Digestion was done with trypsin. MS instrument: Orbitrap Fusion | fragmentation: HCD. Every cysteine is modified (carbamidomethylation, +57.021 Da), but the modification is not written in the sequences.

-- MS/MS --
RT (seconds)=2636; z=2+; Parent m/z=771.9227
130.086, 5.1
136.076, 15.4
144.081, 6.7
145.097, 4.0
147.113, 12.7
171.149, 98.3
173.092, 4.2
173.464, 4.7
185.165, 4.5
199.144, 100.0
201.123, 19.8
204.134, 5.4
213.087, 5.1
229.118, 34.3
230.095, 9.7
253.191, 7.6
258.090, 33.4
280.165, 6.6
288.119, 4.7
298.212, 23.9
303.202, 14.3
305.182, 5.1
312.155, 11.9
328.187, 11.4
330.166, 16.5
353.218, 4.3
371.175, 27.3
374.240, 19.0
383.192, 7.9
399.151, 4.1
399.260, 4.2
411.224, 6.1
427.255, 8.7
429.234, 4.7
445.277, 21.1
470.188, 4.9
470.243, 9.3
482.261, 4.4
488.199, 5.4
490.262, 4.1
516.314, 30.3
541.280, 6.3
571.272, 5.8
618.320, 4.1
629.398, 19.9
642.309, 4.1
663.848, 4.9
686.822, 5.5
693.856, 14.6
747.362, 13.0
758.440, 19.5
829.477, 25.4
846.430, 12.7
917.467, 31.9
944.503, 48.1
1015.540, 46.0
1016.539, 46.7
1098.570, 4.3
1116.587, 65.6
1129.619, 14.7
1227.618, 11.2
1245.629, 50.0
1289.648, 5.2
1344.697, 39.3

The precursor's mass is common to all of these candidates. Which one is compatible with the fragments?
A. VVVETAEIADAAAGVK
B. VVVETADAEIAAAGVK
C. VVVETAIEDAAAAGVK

Result: B, VVVETADAEIAAAGVK. Matched b and y ions per candidate: 14 for A, 17 for B and 14 for C.

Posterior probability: 0.99
Identified fragments:
y1 147.11
y3 303.20
y4 374.24
y5 445.28
y6 516.31
y7 629.40
y8 758.44
y9 829.48
y10 944.50
y11 1015.54
y12 1116.59
y13 1245.63
y14 1344.70
b2 199.14
b3 298.21
b4 427.26
b11 1098.57
y1-NH3 130.09
y13-H2O 1227.62
y14-H2O^2+ 663.85
a2 171.15
a4 399.26
internal TA-CO 145.10
internal TA 173.09
internal VE-CO 201.12
internal VE 229.12
internal TAD 288.12
internal VET-H2O 312.16
internal VVE 328.19
internal VET 330.17
internal VVET 429.23
y11 M+1 1016.54